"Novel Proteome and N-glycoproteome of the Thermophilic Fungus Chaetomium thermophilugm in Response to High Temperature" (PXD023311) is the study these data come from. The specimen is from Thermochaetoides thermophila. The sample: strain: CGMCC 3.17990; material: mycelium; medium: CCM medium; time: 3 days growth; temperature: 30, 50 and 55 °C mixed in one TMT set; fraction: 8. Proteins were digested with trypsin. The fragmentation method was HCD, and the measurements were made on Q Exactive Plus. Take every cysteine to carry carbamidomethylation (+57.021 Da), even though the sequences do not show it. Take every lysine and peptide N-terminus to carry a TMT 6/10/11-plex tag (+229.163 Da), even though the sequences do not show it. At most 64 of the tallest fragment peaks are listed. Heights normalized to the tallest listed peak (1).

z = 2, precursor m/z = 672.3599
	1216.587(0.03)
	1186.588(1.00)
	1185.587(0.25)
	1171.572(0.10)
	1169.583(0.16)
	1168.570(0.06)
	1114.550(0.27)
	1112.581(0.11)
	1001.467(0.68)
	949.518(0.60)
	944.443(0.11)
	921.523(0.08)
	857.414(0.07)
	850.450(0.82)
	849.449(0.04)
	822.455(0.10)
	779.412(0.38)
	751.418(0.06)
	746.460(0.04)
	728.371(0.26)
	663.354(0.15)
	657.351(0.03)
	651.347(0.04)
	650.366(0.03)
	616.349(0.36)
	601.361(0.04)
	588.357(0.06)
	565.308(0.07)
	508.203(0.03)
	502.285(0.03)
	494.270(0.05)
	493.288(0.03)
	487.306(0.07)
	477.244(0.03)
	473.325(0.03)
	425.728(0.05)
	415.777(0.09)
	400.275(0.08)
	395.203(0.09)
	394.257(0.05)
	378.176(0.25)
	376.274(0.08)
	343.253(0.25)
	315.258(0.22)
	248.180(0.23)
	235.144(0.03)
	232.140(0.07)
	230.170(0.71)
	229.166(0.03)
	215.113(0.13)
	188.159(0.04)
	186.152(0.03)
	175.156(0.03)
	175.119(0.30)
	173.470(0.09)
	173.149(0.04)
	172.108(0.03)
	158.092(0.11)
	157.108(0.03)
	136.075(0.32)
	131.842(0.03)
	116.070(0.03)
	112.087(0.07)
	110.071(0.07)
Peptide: LGSEYAVYGR (prob. 99%)
Modifications: only the fixed ones
Calculated monoisotopic mass: 1342.7084 Da
Precursor error: -2.3 ppm
Backbone bonds with an ion: 9 of 9
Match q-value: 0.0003
Order not shown by the fragments: none
Interpreted peaks: 112.087 immonium R-NH3, 136.075 immonium Y, 157.108 y_1-H2O, 158.092 y_1-NH3, 175.119 y_1, 215.113 y_2-NH3, 230.170 intact tag, 232.140 y_2, 315.258 a_1, 343.253 b_1, 378.176 y_3-NH3, 395.203 y_3, 400.275 b_2, 477.244 y_4-NH3, 487.306 b_3, 494.270 y_4, 565.308 y_5, 588.357 a_4, 616.349 b_4, 663.354 precursor-H2O²⁺, 728.371 y_6, 751.418 a_5, 779.412 b_5, 822.455 a_6, 850.450 b_6, 857.414 y_7, 921.523 a_7, 944.443 y_8, 949.518 b_7, 1001.467 y_9, 1112.581 b_8